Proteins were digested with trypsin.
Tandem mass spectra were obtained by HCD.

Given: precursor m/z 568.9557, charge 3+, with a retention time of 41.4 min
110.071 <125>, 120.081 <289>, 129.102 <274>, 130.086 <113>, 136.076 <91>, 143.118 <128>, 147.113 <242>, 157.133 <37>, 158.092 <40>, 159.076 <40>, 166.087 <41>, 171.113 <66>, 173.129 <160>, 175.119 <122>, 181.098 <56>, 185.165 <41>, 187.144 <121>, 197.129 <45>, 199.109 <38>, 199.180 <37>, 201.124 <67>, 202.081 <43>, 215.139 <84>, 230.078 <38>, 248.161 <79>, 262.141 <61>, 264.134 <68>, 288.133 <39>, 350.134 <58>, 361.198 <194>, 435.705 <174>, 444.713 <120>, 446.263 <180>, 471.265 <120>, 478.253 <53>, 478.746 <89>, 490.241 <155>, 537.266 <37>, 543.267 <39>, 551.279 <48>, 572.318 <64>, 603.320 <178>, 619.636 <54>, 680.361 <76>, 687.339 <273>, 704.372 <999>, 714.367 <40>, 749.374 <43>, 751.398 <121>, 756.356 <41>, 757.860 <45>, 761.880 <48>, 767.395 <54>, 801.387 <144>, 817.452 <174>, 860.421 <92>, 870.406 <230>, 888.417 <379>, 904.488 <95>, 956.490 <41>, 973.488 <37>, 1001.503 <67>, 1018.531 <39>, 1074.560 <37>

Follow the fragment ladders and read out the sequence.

Neutral mass 1703.845 Da (precursor m/z 568.9557, 3+).

From the C-terminus, the y series, with water plus one proton (19.018) as its origin:
y1 175.119: +156.101 = R
y2 361.198: +186.079 = W
y3 490.241: +129.043 = E
y4 603.320: +113.079 = L/I
y5 704.372: +101.052 = T
y6 817.452: +113.080 = L/I
y7 904.488: +87.036 = S
y8 1018.531: +114.043 = N
End of the y ladder to MH+: 686.32 = a gap, not read here

b series, read from the N-terminus, beginning at a proton (1.007):
b? 471.265: +470.258 = a gap, not read here
b? 572.318: +101.053 = T
b? 687.339: +115.021 = D
b? 801.387: +114.048 = N
b? 888.417: +87.030 = S
b? 1001.503: +113.086 = L/I

What the steps support is [gap 470.258]TDNSLTLEWR; they leave the rest open. I and L are not distinguished.

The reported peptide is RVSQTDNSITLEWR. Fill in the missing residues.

Gap 470.258 -> RVSQ (470.260)
The whole peptide comes to 1703.859 Da, against 1703.845 measured.

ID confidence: strong
Peak identities: 120.08 -> b2-17^2; 158.09 -> y1-17; 173.13 -> internal-SI-28; 175.12 -> y1; 187.14 -> internal-IT-28; 197.13 -> internal-IT-18; 201.12 -> internal-SI; 202.08 -> internal-NS; 215.14 -> internal-IT; 230.08 -> internal-DN; 361.20 -> y2; 435.71 -> b8-18^2; 444.71 -> b8^2; 471.27 -> b4; 490.24 -> y3; 543.27 -> b10-17^2; 572.32 -> b5; 603.32 -> y4; 687.34 -> b6; 704.37 -> y5; 801.39 -> b7; 817.45 -> y6; 860.42 -> a8; 870.41 -> b8-18; 888.42 -> b8; 904.49 -> y7; 1001.50 -> b9; 1018.53 -> y8